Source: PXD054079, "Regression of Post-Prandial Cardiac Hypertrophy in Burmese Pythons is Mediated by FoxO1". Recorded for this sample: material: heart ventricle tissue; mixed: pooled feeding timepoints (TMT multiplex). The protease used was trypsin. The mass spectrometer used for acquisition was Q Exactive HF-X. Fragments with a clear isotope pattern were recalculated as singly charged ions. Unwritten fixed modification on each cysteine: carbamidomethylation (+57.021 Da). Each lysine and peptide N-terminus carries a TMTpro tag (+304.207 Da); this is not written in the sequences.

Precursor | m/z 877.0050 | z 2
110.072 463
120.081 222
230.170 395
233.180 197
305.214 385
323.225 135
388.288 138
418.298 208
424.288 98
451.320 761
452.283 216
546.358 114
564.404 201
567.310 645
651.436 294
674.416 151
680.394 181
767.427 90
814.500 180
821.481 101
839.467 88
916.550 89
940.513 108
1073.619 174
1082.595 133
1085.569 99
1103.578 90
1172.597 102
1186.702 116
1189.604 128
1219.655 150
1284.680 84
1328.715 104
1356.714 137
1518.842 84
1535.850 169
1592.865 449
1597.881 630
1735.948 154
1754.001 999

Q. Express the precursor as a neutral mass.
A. The m/z less the proton mass (1.00728), all multiplied by 2, is 1751.995 Da.

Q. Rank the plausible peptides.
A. FDISATYSLK 0.99

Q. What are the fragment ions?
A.
120.081: Imm-F
305.214: whole tag
424.288: a1
451.320: y1
452.283: b1
564.404: y2
567.310: b2
651.436: y3
680.394: b3
767.427: b4
814.500: y4
1073.619: y7
1186.702: y8
1189.604: b8
1284.680: b9-H2O